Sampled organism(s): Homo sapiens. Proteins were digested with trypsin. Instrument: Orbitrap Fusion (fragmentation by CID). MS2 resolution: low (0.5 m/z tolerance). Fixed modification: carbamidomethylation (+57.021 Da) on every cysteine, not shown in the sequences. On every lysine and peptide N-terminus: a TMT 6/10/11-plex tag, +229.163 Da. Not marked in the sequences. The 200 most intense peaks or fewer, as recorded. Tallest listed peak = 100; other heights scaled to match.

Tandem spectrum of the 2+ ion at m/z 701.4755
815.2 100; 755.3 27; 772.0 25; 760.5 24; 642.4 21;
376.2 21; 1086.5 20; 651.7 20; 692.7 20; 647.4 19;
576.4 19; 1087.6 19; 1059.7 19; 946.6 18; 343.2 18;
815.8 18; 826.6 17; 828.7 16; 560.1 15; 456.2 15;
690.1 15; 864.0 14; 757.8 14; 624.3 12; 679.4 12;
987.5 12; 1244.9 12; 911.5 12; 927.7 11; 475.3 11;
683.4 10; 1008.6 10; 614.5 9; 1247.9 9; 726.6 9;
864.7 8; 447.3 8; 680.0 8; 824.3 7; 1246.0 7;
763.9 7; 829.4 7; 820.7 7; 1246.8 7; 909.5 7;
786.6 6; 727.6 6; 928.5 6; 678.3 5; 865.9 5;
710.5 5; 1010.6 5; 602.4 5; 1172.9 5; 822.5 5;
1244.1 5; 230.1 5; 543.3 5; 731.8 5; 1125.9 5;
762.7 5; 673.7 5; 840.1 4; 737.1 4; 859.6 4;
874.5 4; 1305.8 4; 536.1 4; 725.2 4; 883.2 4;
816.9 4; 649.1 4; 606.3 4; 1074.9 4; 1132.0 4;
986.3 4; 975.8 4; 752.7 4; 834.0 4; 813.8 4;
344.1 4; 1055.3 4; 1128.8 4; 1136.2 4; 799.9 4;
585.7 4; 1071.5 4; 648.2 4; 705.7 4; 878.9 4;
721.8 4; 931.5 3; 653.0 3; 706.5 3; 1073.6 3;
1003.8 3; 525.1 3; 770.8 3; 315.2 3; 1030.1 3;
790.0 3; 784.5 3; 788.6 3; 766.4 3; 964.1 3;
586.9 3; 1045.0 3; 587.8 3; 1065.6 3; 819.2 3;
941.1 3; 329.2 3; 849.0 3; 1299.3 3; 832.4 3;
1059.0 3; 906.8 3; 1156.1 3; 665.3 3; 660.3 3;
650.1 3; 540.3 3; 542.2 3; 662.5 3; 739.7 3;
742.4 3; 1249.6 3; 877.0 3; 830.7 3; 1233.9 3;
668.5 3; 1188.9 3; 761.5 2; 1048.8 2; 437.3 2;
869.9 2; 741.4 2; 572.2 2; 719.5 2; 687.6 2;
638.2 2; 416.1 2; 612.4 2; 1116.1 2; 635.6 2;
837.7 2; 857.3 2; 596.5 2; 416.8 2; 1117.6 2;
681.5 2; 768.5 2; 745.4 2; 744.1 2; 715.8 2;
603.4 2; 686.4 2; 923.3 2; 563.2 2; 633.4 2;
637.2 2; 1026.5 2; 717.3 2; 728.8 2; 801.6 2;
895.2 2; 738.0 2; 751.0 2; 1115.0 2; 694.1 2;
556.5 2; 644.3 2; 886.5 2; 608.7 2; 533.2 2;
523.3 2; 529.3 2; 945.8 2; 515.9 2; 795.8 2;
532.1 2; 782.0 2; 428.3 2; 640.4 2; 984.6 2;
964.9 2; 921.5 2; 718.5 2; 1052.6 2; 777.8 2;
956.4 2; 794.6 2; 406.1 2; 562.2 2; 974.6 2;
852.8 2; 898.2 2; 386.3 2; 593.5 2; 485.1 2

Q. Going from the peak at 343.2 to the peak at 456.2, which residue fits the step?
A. The match is leucine or isoleucine (L/I): gap 113.0, residue mass 113.1.

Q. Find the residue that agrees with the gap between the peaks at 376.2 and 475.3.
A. It works out to 99.1, which fits valine (V) (residue mass 99.1).

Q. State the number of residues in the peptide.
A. The peptide has 9 residues.

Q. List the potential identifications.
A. LLSVLATVK, 0.99

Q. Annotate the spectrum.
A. 376.2 (y1 +K); 475.3 (y2 +V); 576.4 (y3 +T); 647.4 (y4 +A); 760.5 (y5 +L); 859.6 (y6 +V); 946.6 (y7 +S); 1059.7 (y8 +L); 343.2 (b1 +L); 456.2 (b2 +L); 543.3 (b3 +S); 642.4 (b4 +V); 826.6 (b6 +LA); 927.7 (b7 +T); 1008.6 (b8-18); 692.7 (precursor-18^2+); 648.2 (y4 iso1); 761.5 (y5 iso1)

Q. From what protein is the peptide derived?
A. Glycosaminoglycan xylosylkinase (FAM20B, O75063), residues 379 to 387.

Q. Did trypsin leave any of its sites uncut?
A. Zero.

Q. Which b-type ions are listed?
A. b1, b2, b3, b4, b6 and b7.

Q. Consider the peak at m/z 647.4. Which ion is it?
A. m/z 647.4: y4, the last 4 residues (ATVK), charge 1+.